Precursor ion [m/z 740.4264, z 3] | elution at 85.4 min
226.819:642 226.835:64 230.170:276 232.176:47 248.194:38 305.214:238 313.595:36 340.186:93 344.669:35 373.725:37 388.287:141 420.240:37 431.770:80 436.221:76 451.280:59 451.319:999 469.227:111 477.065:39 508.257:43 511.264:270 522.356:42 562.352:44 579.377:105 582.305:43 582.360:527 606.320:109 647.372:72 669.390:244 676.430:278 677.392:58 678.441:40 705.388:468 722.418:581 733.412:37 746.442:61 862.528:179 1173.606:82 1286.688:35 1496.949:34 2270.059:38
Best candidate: [TMTpro]-DWVPLEEIAPSVQK[TMTpro]
Posterior probability: 99%
Modifications: a TMTpro tag on the N-terminus and a TMTpro tag on K14; Molecular formula: C90[13C]14H165N19[15N]4O29; Backbone bonds with an ion: 9 of 13; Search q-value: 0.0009; Protein: Biosynthetic peptidoglycan transglycosylase (mtgA, Q3V7R3); Location: 60-73; Species: Bdellovibrio bacteriovorus; Measured neutral mass: 2218.257 Da
Labelled peaks: 305.214: tag ion | 340.186: internal-PLE | 420.240: b1 | 431.770: y5++ | 451.319: y1 | 469.227: internal-PLEE | 562.352: y2-NH3 | 579.377: y2 | 606.320: b2 | 677.392: a3 | 678.441: y3 | 705.388: b3 | 862.528: y5 | 1173.606: b7 | 1286.688: b8

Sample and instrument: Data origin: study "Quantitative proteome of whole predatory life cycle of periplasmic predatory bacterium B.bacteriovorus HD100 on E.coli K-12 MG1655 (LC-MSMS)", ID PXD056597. Sample: Bdellovibrio bacteriovorus HD100. Proteins were proteolysed with trypsin. MS used: Orbitrap Fusion Lumos.